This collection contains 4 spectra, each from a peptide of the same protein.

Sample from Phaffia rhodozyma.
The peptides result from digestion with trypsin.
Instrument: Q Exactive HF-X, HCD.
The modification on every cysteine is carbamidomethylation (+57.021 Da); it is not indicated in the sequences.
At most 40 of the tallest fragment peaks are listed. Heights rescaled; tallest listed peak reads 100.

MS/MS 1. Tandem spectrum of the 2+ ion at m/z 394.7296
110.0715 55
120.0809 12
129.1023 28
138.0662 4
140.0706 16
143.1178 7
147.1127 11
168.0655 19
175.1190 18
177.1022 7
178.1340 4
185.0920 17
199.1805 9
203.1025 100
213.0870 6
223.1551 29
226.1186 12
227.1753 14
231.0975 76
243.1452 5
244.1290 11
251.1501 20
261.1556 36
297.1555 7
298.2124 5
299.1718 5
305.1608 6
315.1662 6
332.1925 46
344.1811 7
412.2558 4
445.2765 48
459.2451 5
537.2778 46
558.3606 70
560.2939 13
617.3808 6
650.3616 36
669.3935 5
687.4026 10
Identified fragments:
147.1127 y1 +K
261.1556 y2 +N
332.1925 y3 +A
445.2765 y4 +L
558.3606 y5 +I
687.4026 y6 +E
231.0975 b2 +TE
344.1811 b3 +I
129.1023 y1-H2O
243.1452 y2-H2O
244.1290 y2-NH3
315.1662 y3-NH3
669.3935 y6-H2O
213.0870 b2-H2O
203.1025 a2
199.1805 internal IL-CO
227.1753 internal IL
298.2124 internal ILA
299.1718 internal LAN
412.2558 internal ILAN
Plausible peptides: {"TEILANK": "99%"}

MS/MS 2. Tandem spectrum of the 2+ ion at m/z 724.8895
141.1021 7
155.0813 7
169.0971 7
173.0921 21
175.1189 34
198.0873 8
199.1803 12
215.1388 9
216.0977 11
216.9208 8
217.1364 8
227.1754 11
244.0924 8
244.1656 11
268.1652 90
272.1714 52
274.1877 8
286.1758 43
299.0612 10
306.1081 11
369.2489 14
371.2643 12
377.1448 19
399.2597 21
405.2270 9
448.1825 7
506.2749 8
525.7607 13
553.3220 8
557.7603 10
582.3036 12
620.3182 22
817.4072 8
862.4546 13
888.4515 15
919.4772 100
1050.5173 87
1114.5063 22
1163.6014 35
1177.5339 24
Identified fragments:
175.1189 y1 +R
274.1877 y2 +V
405.2270 y3 +M
506.2749 y4 +T
620.3182 y5 +N
862.4546 y6 +K(+114.04)
919.4772 y7 +G
1050.5173 y8 +M
525.7607 y8^2
1163.6014 y9 +L
582.3036 y9^2
173.0921 b2 +AT
286.1758 b3 +I
399.2597 b4 +L
155.0813 b2-H2O
268.1652 b3-H2O
371.2643 a4
198.0873 internal NT-H2O
199.1803 internal IL-CO
215.1388 internal TI
216.0977 internal NT
227.1754 internal IL
Plausible peptides: {"ATILMGK(+114.04)NTMVR": "99%"}

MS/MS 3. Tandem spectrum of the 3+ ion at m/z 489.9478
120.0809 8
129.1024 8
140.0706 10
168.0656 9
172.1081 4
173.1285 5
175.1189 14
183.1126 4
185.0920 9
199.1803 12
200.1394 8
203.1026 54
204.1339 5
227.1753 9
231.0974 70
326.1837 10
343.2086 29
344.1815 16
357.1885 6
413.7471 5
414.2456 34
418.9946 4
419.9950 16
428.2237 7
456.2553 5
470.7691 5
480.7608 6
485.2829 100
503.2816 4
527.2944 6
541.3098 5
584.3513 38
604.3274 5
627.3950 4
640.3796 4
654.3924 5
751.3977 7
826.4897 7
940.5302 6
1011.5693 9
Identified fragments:
175.1189 y1 +R
343.2086 y3 +PA
172.1081 y3^2
414.2456 y4 +A
485.2829 y5 +A
584.3513 y6 +V
826.4897 y7 +K(+114.04)
413.7471 y7^2
940.5302 y8 +N
470.7691 y8^2
1011.5693 y9 +A
231.0974 b2 +TE
344.1815 b3 +I
326.1837 y3-NH3
203.1026 a2
199.1803 internal IL-CO
227.1753 internal IL
357.1885 internal NK(+114.04)
428.2237 internal ANK(+114.04)
456.2553 internal NK(+114.04)V
527.2944 internal ANK(+114.04)V
541.3098 internal LANK(+114.04)
Plausible peptides: {"TEILANK(+114.04)VAAPAR": "99%"}

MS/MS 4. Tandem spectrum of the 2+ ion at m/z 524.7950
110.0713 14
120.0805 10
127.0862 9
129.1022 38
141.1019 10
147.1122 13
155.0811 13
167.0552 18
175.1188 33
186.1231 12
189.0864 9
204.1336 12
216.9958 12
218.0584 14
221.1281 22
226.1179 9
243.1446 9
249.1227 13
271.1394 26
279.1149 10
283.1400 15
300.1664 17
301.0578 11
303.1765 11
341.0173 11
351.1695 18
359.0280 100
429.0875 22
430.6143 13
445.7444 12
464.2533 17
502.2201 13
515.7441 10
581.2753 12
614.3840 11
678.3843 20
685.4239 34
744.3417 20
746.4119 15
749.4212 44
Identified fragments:
147.1122 y1 +K
204.1336 y2 +G
351.1695 y3 +M(+15.99)
464.2533 y4 +L
678.3843 y6 +TI
749.4212 y7 +A
300.1664 b2 +GK(+114.04)
129.1022 y1-H2O
186.1231 y2-H2O
614.3840 y6-CH4SO
685.4239 y7-CH4SO
283.1400 b2-NH3
Plausible peptides: {"GK(+114.04)ATILM(+15.99)GK": "99%"}

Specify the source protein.
60S acidic ribosomal protein P0 (A0A0F7SKR3).

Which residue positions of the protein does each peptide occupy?
GKATILMGK (47-55), ATILMGKNTMVR (49-60), TEILANK (98-104), TEILANKVAAPAR (98-110).

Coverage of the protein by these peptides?
They cover 27 of 312 residues (9%).